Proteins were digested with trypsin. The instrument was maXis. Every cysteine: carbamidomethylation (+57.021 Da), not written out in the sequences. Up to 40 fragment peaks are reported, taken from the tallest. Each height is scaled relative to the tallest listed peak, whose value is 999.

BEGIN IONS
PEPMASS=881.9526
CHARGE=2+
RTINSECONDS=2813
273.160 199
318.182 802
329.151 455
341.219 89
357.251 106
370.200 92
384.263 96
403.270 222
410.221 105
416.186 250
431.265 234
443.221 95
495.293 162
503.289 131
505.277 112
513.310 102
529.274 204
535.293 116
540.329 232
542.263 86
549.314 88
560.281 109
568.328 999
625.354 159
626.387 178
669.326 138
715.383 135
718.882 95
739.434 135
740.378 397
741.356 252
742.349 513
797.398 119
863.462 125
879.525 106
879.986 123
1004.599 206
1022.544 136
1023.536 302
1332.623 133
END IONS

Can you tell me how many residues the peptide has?
Residue count: 16.

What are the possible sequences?
#1 FAVIHGDGPKPDISFY 99%

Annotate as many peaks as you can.
* 318.182 = b3
* 329.151 = y2
* 403.270 = a4
* 416.186 = y3
* 431.265 = b4
* 529.274 = y4
* 540.329 = a5
* 568.328 = b5
* 625.354 = b6
* 740.378 = b7
* 741.356 = y6
* 797.398 = b8
* 1022.544 = b10
* 1023.536 = y9
* 1332.623 = y12

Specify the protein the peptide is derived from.
Eukaryotic translation initiation factor 3 subunit B (LOC123447805, A0A8I6XG13), residues 480 to 495 (shared; other genes: 1).

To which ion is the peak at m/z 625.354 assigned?
The ion b6 accounts for m/z 625.354: the first 6 residues (FAVIHG), charge 1+.

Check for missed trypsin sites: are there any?
The peptide contains none.